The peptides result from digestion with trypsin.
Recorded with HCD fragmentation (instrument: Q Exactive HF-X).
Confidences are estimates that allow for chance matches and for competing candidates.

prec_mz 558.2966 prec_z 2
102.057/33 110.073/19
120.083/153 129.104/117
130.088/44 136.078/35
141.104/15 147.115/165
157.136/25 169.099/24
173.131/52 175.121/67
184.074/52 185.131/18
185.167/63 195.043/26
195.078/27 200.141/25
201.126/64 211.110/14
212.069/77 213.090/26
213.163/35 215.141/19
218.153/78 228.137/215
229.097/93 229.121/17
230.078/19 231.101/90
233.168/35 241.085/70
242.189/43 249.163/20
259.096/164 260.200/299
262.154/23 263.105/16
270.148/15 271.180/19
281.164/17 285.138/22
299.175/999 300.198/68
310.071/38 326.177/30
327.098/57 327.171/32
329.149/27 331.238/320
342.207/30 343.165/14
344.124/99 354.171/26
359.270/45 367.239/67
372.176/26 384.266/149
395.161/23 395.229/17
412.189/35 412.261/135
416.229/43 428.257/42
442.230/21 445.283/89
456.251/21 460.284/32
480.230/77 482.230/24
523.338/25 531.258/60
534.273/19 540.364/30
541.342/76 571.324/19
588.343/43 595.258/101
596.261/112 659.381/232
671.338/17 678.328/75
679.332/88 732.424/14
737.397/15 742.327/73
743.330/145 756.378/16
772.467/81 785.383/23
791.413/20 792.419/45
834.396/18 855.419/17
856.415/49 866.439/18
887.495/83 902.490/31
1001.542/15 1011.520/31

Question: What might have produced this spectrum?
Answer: {"NNDIAQEIAK": "near certain"}

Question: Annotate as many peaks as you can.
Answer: 102.057: imm. E, 129.104: y1-H2O, 130.088: y1-NH3, 147.115: y1, 200.141: y2-H2O, 201.126: y2-NH3, 212.069: b2-NH3, 218.153: y2, 229.097: b2, 327.098: b3-NH3, 329.149: int AQE, 331.238: y3, 343.165: int NDI, 344.124: b3, 460.284: y4, 588.343: y5, 659.381: y6, 772.467: y7, 887.495: y8, 1001.542: y9

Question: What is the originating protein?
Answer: 3-deoxy-7-phosphoheptulonate synthase (aroF, A0A9Q3XTK2, Leuconostoc gasicomitatum), residues 7 to 16; it is shared, with other genes numbering 1.

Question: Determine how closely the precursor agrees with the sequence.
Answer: Calculation gives m/z 558.2882, hence an error of +15.0 ppm.

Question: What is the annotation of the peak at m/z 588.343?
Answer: The peak at m/z 588.343 is the ion y5, which here means the last 5 residues (QEIAK), charge 1+.